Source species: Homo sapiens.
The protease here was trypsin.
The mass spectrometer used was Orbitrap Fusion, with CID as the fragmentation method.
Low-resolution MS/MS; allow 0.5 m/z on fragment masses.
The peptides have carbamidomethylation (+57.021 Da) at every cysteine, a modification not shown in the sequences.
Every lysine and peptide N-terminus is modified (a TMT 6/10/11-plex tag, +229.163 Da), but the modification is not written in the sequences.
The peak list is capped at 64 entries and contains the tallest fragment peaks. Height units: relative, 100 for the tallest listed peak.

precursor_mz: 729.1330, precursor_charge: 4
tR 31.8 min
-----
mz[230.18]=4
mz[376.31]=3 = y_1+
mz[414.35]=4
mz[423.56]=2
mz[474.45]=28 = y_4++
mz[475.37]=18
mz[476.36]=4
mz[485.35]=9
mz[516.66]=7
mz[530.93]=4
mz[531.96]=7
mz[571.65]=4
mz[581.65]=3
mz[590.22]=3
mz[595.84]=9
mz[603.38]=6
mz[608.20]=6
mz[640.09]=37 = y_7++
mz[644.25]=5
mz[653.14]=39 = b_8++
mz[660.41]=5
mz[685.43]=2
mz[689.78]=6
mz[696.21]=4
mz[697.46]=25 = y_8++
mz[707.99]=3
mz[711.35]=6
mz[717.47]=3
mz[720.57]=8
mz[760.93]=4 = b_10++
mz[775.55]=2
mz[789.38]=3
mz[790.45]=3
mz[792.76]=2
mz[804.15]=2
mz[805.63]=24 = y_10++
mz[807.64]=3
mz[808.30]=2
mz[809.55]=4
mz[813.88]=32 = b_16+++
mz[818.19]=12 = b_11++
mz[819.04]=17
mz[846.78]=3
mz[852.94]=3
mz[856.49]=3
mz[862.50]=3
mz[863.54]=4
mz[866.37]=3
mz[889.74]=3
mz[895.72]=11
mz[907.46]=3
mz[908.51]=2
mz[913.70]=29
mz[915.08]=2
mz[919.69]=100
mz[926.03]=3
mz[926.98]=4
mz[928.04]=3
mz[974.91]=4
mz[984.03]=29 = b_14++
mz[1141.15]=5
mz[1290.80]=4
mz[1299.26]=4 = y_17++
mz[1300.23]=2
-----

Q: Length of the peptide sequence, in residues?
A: Residues: 18.

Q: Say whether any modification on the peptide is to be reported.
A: No, none to report.

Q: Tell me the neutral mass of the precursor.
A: 2912.503 Da, i.e. (m/z − 1.00728) × 4.

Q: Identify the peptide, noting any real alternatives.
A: SGKNSQEDSEDSEDKDVK
Assignment confidence: 99%
Next best: none in contention